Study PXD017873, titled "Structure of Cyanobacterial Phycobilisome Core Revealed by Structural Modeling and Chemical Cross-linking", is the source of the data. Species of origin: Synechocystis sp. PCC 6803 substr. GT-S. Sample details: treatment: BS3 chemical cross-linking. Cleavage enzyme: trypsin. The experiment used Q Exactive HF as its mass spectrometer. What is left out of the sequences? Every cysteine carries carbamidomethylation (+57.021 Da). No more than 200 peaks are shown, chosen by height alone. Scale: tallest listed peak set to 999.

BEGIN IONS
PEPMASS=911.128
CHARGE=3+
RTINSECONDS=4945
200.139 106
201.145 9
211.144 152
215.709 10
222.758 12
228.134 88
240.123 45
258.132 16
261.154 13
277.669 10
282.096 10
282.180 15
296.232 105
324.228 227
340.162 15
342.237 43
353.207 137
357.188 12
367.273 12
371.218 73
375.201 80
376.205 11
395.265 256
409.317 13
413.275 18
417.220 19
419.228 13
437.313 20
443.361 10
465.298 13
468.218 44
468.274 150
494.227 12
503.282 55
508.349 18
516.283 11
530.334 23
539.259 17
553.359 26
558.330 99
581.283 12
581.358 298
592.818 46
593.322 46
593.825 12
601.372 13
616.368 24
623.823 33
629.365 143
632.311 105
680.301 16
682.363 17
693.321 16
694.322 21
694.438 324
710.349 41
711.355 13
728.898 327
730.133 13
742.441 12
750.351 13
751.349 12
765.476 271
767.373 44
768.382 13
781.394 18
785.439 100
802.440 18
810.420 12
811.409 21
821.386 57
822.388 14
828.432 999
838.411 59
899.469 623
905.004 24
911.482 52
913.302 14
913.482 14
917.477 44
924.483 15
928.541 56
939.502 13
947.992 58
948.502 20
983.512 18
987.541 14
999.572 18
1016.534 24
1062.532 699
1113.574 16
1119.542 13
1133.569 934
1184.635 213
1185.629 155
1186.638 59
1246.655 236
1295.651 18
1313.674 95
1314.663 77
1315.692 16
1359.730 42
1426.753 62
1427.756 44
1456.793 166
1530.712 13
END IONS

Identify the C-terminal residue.
K, lysine.

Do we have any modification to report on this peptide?
No.

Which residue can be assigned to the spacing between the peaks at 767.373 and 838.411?
The match is alanine (A): gap 71.038, residue mass 71.037.

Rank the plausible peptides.
- NIFYTGAAPNQQIEPAVDWLLENK - 0.98

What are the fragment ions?
  261.154 y2
  503.282 y4
  616.368 y5
  802.440 y6
  917.477 y7
  1016.534 y8
  1184.635 y10
  592.818 y10(2+)
  1313.674 y11
  1426.753 y12
  228.134 b2
  375.201 b3
  767.373 b7
  838.411 b8
  899.469 y7-H2O
  1295.651 y11-H2O
  357.188 b3-H2O
  750.351 b7-NH3
  821.386 b8-NH3
  1530.712 b14-NH3
  200.139 a2
  340.162 int(PNQ)
  468.218 int(PNQQ)
  710.349 int(PNQQIE)
  376.205 b3 iso1
  593.322 y10(2+) iso1
  593.825 y10(2+) iso2
  711.355 int(PNQQIE) iso1
  751.349 b7-NH3 iso1
  768.382 b7 iso1
  822.388 b8-NH3 iso1
  1185.629 y10 iso1
  1186.638 y10 iso2
  1427.756 y12 iso1

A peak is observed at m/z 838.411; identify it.
It is b8 at m/z 838.411: the first 8 residues (NIFYTGAA), charge 1+.

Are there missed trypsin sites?
None.